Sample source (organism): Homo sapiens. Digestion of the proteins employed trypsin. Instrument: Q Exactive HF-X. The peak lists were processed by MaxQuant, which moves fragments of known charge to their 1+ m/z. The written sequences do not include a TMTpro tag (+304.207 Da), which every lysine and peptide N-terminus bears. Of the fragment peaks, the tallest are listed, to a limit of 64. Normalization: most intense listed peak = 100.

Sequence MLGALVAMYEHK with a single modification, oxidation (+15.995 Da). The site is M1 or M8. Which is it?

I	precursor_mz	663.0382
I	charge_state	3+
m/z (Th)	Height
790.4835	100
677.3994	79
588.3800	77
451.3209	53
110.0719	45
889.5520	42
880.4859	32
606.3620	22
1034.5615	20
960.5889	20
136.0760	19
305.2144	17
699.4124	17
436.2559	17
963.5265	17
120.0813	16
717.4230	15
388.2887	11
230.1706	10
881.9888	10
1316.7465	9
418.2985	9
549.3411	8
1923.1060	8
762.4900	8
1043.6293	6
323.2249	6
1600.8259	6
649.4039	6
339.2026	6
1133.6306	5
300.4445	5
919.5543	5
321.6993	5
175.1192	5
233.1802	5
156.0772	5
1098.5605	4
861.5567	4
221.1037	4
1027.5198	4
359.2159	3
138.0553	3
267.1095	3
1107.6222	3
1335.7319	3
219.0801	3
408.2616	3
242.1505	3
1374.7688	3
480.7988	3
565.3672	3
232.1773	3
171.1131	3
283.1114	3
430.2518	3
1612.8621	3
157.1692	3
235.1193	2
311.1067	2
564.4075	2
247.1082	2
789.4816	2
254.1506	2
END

The site that agrees with b(4) at 677.3994, b(5) at 790.4835 and b(6) at 889.5520 is M8 and not M1. The answer is M8, corresponding to MLGALVAM(ox)YEHK.

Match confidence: very high
Assignments:
- 110.07: immonium H
- 136.08: immonium Y
- 171.11: int LG
- 219.08: int AM(ox)
- 242.15: int LGA
- 267.11: int EH
- 283.11: int M(ox)Y-CO
- 305.21: whole tag
- 311.11: int M(ox)Y
- 359.22: y(3)++
- 408.26: a(1)
- 436.26: b(1)
- 451.32: y(1)
- 549.34: b(2)
- 588.38: y(2)
- 606.36: b(3)
- 649.40: a(4)
- 677.40: b(4)
- 699.41: y(3)-H2O
- 717.42: y(3)
- 762.49: a(5)
- 790.48: b(5)
- 861.56: a(6)
- 880.49: y(4)
- 889.55: b(6)
- 960.59: b(7)
- 963.53: y(5)-CH4SO
- 1027.52: y(5)
- 1034.56: y(6)-CH4SO
- 1043.63: b(8)-CH4SO
- 1098.56: y(6)
- 1107.62: b(8)
- 1133.63: y(7)-CH4SO
- 1335.73: b(10)-CH4SO
- 1374.77: y(10)-CH4SO